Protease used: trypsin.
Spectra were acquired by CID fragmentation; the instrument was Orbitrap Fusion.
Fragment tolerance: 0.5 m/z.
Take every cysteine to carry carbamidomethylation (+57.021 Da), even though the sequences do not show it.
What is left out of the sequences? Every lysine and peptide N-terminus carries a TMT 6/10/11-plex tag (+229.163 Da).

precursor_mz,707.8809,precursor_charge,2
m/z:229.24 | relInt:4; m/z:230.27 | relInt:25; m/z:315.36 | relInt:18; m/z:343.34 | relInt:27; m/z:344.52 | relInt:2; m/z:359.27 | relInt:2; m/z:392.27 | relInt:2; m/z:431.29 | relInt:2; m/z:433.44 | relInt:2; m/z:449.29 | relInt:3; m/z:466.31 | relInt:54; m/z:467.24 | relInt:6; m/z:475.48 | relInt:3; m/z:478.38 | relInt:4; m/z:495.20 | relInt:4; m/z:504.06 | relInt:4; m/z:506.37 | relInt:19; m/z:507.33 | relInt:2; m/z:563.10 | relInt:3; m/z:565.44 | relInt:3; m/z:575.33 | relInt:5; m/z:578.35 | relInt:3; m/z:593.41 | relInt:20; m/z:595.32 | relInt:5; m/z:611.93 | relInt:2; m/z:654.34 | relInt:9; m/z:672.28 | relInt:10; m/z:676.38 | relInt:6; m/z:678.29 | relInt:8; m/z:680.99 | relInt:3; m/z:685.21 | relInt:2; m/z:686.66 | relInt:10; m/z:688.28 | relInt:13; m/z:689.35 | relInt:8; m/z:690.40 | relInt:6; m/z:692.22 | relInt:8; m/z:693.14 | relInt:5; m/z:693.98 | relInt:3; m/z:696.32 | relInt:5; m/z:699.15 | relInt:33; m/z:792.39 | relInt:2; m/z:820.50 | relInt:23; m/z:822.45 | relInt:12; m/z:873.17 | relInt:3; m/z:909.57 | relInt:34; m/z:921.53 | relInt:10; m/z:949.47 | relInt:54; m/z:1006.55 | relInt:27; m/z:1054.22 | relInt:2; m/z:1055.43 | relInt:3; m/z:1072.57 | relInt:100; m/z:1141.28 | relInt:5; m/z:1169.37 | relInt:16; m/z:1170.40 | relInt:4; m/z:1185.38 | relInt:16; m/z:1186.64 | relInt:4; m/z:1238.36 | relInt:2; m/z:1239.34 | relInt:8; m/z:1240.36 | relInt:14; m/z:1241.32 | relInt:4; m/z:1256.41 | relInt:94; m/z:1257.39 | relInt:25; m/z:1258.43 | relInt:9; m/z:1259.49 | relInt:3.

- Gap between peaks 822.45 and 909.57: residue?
  The difference is 87.12, which corresponds to serine (S), residue mass 87.03.

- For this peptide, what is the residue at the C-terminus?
  R (arginine).

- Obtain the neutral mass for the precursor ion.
  Neutral mass: 1413.747 Da; formula: (m/z − 1.00728) × 2.

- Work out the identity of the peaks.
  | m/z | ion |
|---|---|
| 466.31 | y4 |
| 595.32 | y5 |
| 822.45 | y7 |
| 909.57 | y8 |
| 1072.57 | y9 |
| 343.34 | b1 |
| 506.37 | b2 |
| 593.41 | b3 |
| 820.50 | b5 |
| 949.47 | b6 |
| 1006.55 | b7 |
| 229.24 | y2-NH3 |
| 392.27 | y3-NH3 |
| 449.29 | y4-NH3 |
| 578.35 | y5-NH3 |
| 1055.43 | y9-NH3 |
| 575.33 | b3-H2O |
| 315.36 | a1 |
| 478.38 | a2 |
| 565.44 | a3 |
| 921.53 | a6 |
| 699.15 | parent-H2O²⁺ |
| 467.24 | y4+i |
| 507.33 | b2+i |

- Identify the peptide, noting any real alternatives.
    IYSLNEGYAR | 99%

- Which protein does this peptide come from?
  Fructose-1,6-bisphosphatase 1 (FBP1, P09467), residues 209 to 218.

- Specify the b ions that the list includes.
  b1, b2, b3, b5, b6 and b7.

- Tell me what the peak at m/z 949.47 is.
  It is b6 at m/z 949.47: the first 6 residues (IYSLNE), charge 1+.

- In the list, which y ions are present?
  y4, y5, y7, y8 and y9.